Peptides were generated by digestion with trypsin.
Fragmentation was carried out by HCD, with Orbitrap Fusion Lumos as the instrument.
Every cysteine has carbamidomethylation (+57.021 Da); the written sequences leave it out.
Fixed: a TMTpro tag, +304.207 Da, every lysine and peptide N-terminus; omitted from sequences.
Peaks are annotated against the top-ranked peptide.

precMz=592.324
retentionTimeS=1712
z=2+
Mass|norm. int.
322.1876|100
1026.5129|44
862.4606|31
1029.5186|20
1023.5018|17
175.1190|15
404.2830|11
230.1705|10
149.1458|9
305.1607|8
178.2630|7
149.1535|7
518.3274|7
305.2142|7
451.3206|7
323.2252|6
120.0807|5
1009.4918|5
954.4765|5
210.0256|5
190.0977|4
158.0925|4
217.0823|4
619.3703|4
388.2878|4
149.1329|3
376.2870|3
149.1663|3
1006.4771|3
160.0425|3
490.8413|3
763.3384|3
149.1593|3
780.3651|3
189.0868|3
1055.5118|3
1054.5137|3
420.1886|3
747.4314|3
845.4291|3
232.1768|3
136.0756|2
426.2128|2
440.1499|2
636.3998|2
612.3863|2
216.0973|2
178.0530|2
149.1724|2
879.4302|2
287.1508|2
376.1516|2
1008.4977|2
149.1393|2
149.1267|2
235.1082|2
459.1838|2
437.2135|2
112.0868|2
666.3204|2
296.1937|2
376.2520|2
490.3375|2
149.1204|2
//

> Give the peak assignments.
y1 +R 175.12; y2 +F 322.19; y3 +D 437.21; y5 +TQ 666.32; y6 +N 780.37; b1 +V 404.28; b2 +N 518.33; b3 +T 619.37; b4 +Q 747.43; b5 +D 862.46; y1-NH3 158.09; y2-NH3 305.16; y3-NH3 420.19; y6-NH3 763.34; b5-NH3 845.43; a1 376.29; NT internal 216.10; NTQD internal 459.18; imm. R-NH3 112.09; imm. F 120.08; intact tag 305.21

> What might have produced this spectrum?
VNTQDFR (prob. 0.99)

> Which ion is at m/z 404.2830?
Assignment for m/z 404.2830: b1, i.e. the first residue (V), charge 1+.

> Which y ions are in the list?
y1, y2, y3, y5 and y6.